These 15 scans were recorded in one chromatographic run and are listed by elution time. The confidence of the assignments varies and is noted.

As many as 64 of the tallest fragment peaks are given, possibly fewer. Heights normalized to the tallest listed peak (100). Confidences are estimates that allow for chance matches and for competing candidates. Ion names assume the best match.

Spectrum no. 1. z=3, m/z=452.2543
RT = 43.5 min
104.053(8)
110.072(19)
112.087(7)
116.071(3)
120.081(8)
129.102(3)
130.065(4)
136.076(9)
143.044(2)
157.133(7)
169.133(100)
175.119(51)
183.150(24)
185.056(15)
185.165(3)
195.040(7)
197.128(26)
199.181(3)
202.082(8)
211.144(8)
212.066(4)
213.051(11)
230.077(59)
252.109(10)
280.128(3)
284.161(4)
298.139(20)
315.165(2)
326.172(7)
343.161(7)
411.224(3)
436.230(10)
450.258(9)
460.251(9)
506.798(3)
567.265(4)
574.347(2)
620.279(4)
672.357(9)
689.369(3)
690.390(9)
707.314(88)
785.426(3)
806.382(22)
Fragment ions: 175.12 y1 +R, 574.35 y5, 689.37 y6 +D, 450.26 y8 2+ +PI, 506.80 y9 2+ +L, 230.08 b2 +DN, 343.16 b3 +I, 785.43 y7-NH3, 212.07 b2-H2O, 213.05 b2-NH3, 202.08 a2, 315.17 a3, 326.17 internal PID, 112.09 Imm-R-NH3
Best match: DNILPIDATARR (99%)

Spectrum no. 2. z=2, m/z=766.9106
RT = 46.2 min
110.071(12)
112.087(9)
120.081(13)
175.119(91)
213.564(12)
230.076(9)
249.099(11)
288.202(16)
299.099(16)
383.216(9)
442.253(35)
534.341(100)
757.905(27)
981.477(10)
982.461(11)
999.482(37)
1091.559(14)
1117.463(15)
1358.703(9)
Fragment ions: 175.12 y1 +R, 534.34 y4 +IFV, 1091.56 y9, 442.25 b3 +ERR, 999.48 b8, 1358.70 b11 +IFV, 981.48 b8-H2O, 982.46 b8-NH3, 757.91 precursor-H2O 2+, 112.09 Imm-R-NH3, 120.08 Imm-F
Best match: ERREELADIFVR (90%)

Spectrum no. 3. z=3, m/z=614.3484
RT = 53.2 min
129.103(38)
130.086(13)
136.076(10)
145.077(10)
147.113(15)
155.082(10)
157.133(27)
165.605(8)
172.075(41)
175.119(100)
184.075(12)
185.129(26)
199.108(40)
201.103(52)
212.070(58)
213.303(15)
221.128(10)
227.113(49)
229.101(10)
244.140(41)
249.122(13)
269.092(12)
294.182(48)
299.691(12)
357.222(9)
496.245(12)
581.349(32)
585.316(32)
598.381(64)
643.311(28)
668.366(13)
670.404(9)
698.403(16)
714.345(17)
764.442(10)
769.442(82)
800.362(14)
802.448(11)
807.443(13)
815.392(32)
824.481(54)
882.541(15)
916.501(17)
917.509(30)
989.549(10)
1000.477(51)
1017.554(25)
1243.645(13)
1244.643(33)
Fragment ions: 175.12 y1 +R, 598.38 y5, 299.69 y5 2+, 824.48 y7 +PE, 244.14 b2 +SR, 357.22 b3 +I, 585.32 b5 +PM, 698.40 b6 +I, 769.44 b7 +A, 916.50 b8 +F, 1017.55 b9 +T, 1243.65 b11 +PE, 581.35 y5-NH3, 807.44 y7-NH3, 227.11 b2-NH3, 670.40 a6, 155.08 internal PG, 157.13 internal IA-CO, 185.13 internal IA, 199.11 internal TP, 201.10 internal PM-CO, 221.13 internal FT-CO, 229.10 internal PM, 249.12 internal FT
Best match: SRIPMIAFTPEPGIRR (99%)

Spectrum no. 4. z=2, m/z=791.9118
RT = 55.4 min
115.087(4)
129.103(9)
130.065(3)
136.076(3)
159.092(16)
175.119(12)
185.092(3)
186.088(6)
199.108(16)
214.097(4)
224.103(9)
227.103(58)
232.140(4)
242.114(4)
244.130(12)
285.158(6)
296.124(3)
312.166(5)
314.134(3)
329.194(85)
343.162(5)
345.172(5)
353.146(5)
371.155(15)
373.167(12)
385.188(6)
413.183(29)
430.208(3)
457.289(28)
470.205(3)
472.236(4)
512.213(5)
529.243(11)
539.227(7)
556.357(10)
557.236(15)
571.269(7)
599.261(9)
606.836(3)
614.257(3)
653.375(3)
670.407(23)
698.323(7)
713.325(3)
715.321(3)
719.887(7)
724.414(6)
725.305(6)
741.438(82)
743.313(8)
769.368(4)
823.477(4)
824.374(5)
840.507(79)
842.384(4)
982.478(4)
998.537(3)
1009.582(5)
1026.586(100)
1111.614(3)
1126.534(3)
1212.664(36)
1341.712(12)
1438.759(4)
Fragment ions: 175.12 y1 +R, 232.14 y2 +G, 329.19 y3 +P, 457.29 y4 +K, 556.36 y5 +V, 670.41 y6 +N, 741.44 y7 +A, 840.51 y8 +V, 1026.59 y9 +W, 1212.66 y10 +W, 606.84 y10 2+, 1341.71 y11 +E, 1438.76 y12 +P, 719.89 y12 2+, 242.11 b3 +GSP, 371.16 b4 +E, 557.24 b5 +W, 743.31 b6 +W, 842.38 b7 +V, 1126.53 b10 +ANV, 312.17 y3-NH3, 653.38 y6-NH3, 724.41 y7-NH3, 823.48 y8-NH3, 224.10 b3-H2O, 353.15 b4-H2O, 539.23 b5-H2O, 725.31 b6-H2O, 824.37 b7-H2O, 343.16 a4, 529.24 a5, 715.32 a6, 185.09 internal SP, 186.09 internal AN, 199.11 internal PE-CO, 227.10 internal PE, 285.16 internal VAN, 296.12 internal SPE-H2O, 314.13 internal SPE, 345.17 internal WW-CO, 373.17 internal WW, 413.18 internal PEW, 472.24 internal WWV, 599.26 internal PEWW, 769.37 internal PEWWVA, 159.09 Imm-W
Best match: GSPEWWVANVKPGR (99%)

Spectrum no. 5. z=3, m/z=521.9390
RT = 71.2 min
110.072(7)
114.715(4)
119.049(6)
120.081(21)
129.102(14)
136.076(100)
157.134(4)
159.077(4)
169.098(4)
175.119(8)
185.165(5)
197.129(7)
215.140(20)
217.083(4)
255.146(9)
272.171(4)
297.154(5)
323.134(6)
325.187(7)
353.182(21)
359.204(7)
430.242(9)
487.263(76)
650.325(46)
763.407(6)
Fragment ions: 175.12 y1 +R, 272.17 y2 +P, 359.20 y3 +S, 430.24 y4 +A, 487.26 y5 +G, 650.33 y6 +Y, 763.41 y7 +L, 255.15 y2-NH3, 353.18 b4-H2O, 215.14 a2, 159.08 internal AS, 217.08 internal SE, 136.08 Imm-Y
Best match: ELGALTSELYGASPR (99%)

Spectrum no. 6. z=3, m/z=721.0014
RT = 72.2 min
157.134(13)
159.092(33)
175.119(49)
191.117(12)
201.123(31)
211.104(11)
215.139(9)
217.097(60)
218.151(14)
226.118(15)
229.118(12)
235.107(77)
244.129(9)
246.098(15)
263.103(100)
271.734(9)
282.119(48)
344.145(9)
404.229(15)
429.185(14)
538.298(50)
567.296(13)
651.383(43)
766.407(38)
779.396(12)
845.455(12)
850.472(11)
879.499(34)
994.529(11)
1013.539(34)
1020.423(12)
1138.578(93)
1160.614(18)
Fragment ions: 175.12 y1 +R, 538.30 y4 +TVY, 651.38 y5 +L, 766.41 y6 +D, 879.50 y7 +L, 994.53 y8 +D, 1138.58 y10 +GS, 263.10 b2 +FD, 235.11 a2, 201.12 internal TV, 215.14 internal LT, 229.12 internal DL, 244.13 internal DK, 344.15 internal DLD
Best match: FDLDSSDDKGSDLDLTVYR (90%)

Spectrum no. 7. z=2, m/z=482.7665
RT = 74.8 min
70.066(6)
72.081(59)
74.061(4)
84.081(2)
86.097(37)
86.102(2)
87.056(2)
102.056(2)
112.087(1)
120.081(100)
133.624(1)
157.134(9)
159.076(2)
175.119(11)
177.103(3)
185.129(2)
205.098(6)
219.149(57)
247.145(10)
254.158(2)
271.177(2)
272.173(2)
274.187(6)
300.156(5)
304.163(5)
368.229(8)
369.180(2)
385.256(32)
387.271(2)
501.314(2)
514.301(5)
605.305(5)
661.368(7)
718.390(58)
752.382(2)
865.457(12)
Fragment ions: 385.26 y3 +PRL, 514.30 y4 +E, 661.37 y5 +F, 718.39 y6 +G, 865.46 y7 +F, 247.15 b2 +VF, 304.16 b3 +G, 271.18 y2-NH3, 368.23 y3-NH3, 219.15 a2, 177.10 internal FG-CO, 205.10 internal FG, 70.07 Imm-P, 72.08 Imm-V, 86.10 Imm-L/I, 102.06 Imm-E, 112.09 Imm-R-NH3, 120.08 Imm-F
Best match: VFGFEPRL (99%)

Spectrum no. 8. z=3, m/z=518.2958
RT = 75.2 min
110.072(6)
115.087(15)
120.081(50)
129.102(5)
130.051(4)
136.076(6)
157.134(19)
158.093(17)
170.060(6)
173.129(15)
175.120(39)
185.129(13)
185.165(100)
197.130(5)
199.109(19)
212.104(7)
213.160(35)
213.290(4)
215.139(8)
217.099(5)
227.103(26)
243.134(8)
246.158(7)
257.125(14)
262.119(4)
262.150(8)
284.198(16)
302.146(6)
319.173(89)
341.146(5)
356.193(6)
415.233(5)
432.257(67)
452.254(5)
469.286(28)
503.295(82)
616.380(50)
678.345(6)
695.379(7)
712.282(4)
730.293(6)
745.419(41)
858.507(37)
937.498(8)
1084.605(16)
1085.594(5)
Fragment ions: 175.12 y1 +R, 262.15 y2 +S, 319.17 y3 +G, 432.26 y4 +L, 503.30 y5 +A, 616.38 y6 +L, 745.42 y7 +E, 858.51 y8 +L, 1084.61 y10 +PE, 213.16 b2 +VI, 284.20 b3 +A, 695.38 b7, 937.50 b9 +LE, 158.09 y1-NH3, 302.15 y3-NH3, 415.23 y4-NH3, 452.25 b5-NH3, 678.35 b7-NH3, 185.17 a2, 157.13 internal IA-CO, 185.13 internal IA, 199.11 internal PE-CO, 212.10 internal NP, 215.14 internal EL-CO, 227.10 internal PE, 243.13 internal EL, 257.13 internal AAN, 341.15 internal NPE
Best match: VIAANPELELALGSR (99%)

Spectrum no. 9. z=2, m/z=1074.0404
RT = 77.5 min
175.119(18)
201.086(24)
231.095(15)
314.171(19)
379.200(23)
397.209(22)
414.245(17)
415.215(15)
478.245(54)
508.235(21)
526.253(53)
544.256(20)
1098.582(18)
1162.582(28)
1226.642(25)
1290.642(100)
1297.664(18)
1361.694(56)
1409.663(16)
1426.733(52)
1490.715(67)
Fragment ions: 175.12 y1 +R, 478.25 y4 +GVM[Oxidation], 1162.58 y10, 1290.64 y12 +GA, 1361.69 y13 +A, 1490.72 y14 +E, 201.09 b2 +EA, 314.17 b3 +L, 415.22 b4 +T, 544.26 b5 +E, 414.25 y4-CH4SO, 1098.58 y10-CH4SO, 1226.64 y12-CH4SO, 397.21 b4-H2O, 526.25 b5-H2O, 231.10 internal TE
Best match: EALTEIEAGATNDQLLGVM[Oxidation]R (99%)

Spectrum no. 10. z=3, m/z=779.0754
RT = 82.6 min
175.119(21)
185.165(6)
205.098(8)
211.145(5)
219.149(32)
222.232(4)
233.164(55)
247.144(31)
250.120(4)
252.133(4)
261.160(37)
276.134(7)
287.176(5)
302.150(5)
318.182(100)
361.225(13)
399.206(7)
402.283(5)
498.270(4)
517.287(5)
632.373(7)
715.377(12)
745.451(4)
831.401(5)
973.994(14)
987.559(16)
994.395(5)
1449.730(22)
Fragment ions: 175.12 y1 +R, 402.28 y3 +KV, 632.37 y5 +TE, 745.45 y6 +L, 987.56 y9 +GGQ, 1449.73 y13, 973.99 y18 2+, 261.16 b2 +LF, 318.18 b3 +G, 233.16 a2, 205.10 internal FG, 219.15 internal FV-CO, 247.14 internal FV, 252.13 internal PPG, 276.13 internal FGA, 302.15 internal PGF, 399.21 internal PPGF, 498.27 internal PPGFV
Best match: LFGAPPGFVGFEEGGQLTEKVR (90%)

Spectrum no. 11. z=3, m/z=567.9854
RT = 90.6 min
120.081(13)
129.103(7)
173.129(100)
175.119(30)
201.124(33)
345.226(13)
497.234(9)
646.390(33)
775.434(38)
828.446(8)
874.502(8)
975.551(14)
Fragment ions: 175.12 y1 +R, 345.23 y3 +VA, 646.39 y6 +STI, 775.43 y7 +E, 874.50 y8 +V, 975.55 y9 +T, 201.12 b2 +TV, 828.45 b8, 173.13 a2
Best match: TVLDNALTVESTIVAR (90%)

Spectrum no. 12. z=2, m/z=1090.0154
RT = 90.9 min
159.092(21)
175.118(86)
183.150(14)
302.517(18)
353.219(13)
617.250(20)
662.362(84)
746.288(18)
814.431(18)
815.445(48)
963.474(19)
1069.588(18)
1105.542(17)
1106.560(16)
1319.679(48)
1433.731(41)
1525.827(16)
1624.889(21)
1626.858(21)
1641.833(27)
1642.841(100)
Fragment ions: 175.12 y1 +R, 1319.68 y11, 1433.73 y12 +N, 617.25 b5, 746.29 b6 +E, 159.09 Imm-W
Best match: SEERDENPSGFTLWAVWR (60%)

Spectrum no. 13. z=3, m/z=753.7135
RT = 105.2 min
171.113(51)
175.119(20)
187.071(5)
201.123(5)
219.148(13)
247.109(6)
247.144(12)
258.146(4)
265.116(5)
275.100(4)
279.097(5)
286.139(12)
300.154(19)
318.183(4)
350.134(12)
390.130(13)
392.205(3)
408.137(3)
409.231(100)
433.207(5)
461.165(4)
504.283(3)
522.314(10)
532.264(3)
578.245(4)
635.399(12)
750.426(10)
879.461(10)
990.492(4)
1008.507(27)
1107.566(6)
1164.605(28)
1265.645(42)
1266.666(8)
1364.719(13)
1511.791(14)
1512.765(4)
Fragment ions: 175.12 y1 +R, 409.23 y3 +PH, 522.31 y4 +I, 635.40 y5 +L, 750.43 y6 +D, 879.46 y7 +E, 1008.51 y8 +E, 1107.57 y9 +V, 1164.61 y10 +G, 1265.65 y11 +T, 1364.72 y12 +V, 1511.79 y13 +F, 171.11 b2 +GL, 300.15 b3 +E, 578.25 b5 +YD, 392.21 y3-NH3, 990.49 y8-H2O, 187.07 internal DA, 201.12 internal VT, 219.15 internal VF-CO, 247.14 internal VF, 258.15 internal VTG, 279.10 internal YD, 286.14 internal DAV, 318.18 internal AVF, 350.13 internal YDA, 390.13 internal EYD-H2O, 408.14 internal EYD, 433.21 internal DAVF
Best match: GLEYDAVFVTGVEEDLIPHR (99%)

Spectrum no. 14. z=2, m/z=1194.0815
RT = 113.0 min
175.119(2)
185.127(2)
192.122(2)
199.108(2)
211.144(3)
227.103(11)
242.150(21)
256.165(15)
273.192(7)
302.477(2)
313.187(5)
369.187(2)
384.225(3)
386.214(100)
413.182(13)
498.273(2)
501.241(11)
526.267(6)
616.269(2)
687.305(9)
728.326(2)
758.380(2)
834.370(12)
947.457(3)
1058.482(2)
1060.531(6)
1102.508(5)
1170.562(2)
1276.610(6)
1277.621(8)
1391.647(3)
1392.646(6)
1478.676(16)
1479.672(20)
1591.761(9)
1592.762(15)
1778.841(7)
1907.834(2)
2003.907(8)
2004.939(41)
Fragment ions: 175.12 y1 +R, 386.21 y4 +PGG, 501.24 y5 +D, 616.27 y6 +D, 687.31 y7 +A, 834.37 y8 +F, 947.46 y9 +L, 1060.53 y10 +L, 1276.61 y12 +SE, 1391.65 y13 +D, 1478.68 y14 +S, 1591.76 y15 +L, 2003.91 y18 +PEW, 256.17 b3 +AAL, 384.23 b4 +Q, 369.19 y4-NH3, 185.13 internal AL, 199.11 internal PE-CO, 227.10 internal PE, 242.15 internal LQ, 313.19 internal ALQ, 413.18 internal PEW, 526.27 internal PEWL, 728.33 internal PEWLSD, 1277.62 y12 iso1, 1479.67 y14 iso1, 1592.76 y15 iso1
Best match: AALQPEWLSDSELLFADDPGGR (99%)

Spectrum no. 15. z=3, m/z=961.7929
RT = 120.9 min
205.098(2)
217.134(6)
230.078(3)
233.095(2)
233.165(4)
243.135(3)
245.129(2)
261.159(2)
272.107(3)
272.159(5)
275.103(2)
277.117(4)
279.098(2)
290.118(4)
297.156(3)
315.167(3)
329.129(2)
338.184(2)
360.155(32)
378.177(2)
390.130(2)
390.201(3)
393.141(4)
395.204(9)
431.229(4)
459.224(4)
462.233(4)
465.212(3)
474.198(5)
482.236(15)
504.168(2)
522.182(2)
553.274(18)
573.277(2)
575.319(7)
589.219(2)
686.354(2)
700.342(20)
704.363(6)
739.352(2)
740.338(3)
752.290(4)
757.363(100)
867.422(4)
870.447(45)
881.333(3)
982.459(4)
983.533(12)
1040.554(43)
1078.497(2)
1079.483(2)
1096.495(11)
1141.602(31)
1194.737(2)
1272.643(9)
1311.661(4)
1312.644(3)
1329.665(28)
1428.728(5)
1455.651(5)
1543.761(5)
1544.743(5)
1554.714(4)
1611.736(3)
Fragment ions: 338.18 y2 +YR, 395.20 y3 +G, 482.24 y4 +S, 553.27 y5 +A, 700.34 y6 +F, 757.36 y7 +G, 870.45 y8 +L, 983.53 y9 +L, 1040.55 y10 +G, 1141.60 y11 +T, 1272.64 y12 +M, 1329.67 y13 +G, 1428.73 y14 +V, 1543.76 y15 +D, 315.17 b3 +GKE, 462.23 b4 +F, 575.32 b5 +I, 704.36 b6 +E, 867.42 b7 +Y, 982.46 b8 +D, 1096.50 b9 +N, 1455.65 b12 +PFD, 1554.71 b13 +V, 1611.74 b14 +G, 378.18 y3-NH3, 465.21 y4-NH3, 739.35 y7-H2O, 740.34 y7-NH3, 1311.66 y13-H2O, 1312.64 y13-NH3, 297.16 b3-H2O, 686.35 b6-H2O, 205.10 internal GF, 217.13 internal PF-CO, 230.08 internal DN, 233.10 internal MT, 233.17 internal FI-CO, 243.14 internal IE, 245.13 internal PF, 261.16 internal FI, 272.11 internal GMT-H2O, 272.16 internal TGL, 277.12 internal EF, 279.10 internal YD, 290.12 internal GMT, 360.16 internal PFD, 390.20 internal EFI, 393.14 internal YDN, 459.22 internal PFDV, 474.20 internal DNPF, 522.18 internal EYDN
Best match: GKEFIEYDNPFDVGMTGLLGFASGYR (99%)

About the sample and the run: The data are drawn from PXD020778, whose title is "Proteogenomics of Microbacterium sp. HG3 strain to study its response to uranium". The sample material stems from Microbacterium sp. The study examines the proteome of Microbacterium sp. HG3 exposed to 10 µM uranyl nitrate compared with unexposed control cultures. Samples were taken 30 min, 4 h and 24 h after exposure, and spectra were searched against a protein database derived from the strain's complete genome. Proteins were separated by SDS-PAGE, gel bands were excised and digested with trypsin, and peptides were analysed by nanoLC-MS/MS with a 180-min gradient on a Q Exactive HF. Enzyme used for proteolysis: trypsin. Acquisition instrument: Q Exactive HF.